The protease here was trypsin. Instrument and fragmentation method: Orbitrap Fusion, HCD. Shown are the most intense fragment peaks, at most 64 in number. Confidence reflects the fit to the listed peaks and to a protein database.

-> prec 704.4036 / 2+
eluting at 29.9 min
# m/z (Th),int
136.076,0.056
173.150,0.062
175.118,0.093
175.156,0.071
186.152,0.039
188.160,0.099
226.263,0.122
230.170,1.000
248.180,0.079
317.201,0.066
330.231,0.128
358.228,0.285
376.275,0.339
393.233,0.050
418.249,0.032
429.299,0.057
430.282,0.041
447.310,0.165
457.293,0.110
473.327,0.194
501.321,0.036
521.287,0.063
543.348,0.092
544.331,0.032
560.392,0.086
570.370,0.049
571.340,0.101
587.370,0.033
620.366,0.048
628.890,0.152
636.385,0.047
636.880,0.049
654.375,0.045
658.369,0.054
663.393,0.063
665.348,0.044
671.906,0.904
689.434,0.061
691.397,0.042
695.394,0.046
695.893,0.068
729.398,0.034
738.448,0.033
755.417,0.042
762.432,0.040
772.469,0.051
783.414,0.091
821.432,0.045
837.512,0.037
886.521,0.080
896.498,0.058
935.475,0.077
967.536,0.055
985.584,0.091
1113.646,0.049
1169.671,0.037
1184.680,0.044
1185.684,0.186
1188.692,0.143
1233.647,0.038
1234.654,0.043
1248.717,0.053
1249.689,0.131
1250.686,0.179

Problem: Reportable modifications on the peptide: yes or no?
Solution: Yes. Modification(s): a TMT 6/10/11-plex tag on the N-terminus and a TMT 6/10/11-plex tag on K8.

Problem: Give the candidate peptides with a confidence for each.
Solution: [TMT6plex]-SINNYNPK[TMT6plex]
Probability: 99%
Other candidates: none

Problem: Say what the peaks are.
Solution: imm. Y = 136.076, cleaved tag = 230.170, b1 = 317.201, y1 = 376.275, b2 = 430.282, y2 = 473.327, b3 = 544.331, y3 = 587.370, b4 = 658.369, prec-18(2+) = 695.394, prec-17(2+) = 695.893, b5 = 821.432, b6 = 935.475

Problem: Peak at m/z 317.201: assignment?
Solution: At m/z 317.201 the ion is b1, which denotes the first residue (S), charge 1+.

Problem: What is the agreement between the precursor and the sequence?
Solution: The calculated m/z comes out at 704.4035, for an error of +0.2 ppm.